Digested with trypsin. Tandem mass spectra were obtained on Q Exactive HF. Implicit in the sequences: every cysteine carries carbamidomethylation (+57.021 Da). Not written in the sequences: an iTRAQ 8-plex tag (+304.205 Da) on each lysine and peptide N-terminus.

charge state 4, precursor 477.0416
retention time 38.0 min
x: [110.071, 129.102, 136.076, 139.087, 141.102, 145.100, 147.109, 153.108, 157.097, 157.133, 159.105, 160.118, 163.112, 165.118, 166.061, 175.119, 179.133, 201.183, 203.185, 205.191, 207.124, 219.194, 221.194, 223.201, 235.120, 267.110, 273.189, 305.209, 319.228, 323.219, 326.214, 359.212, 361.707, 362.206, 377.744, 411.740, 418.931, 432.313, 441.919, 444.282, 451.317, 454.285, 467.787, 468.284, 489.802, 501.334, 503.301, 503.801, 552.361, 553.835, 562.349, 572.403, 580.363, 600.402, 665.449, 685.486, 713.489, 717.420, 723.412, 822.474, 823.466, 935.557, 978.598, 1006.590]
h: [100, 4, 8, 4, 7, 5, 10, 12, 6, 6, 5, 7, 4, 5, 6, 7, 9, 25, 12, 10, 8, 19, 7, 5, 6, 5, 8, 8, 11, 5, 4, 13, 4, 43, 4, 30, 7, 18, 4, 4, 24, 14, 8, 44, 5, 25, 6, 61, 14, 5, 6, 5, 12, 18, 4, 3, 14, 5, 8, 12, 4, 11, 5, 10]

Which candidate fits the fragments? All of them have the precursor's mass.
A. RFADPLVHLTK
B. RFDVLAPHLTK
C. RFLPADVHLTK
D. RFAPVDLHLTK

B
b and y ion matches: 3 for A, 11 for B, 3 for C and 3 for D.

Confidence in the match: 99%
Labelled peaks:
110.071  imm H
207.124  internal PH-CO
235.120  internal PH
305.209  cleaved tag
362.206  b3++
411.740  b4++
451.317  y1
468.284  b5++
503.801  b6++
552.361  y2
665.449  y3
723.412  b3
822.474  b4
935.557  b5
978.598  a6
1006.590  b6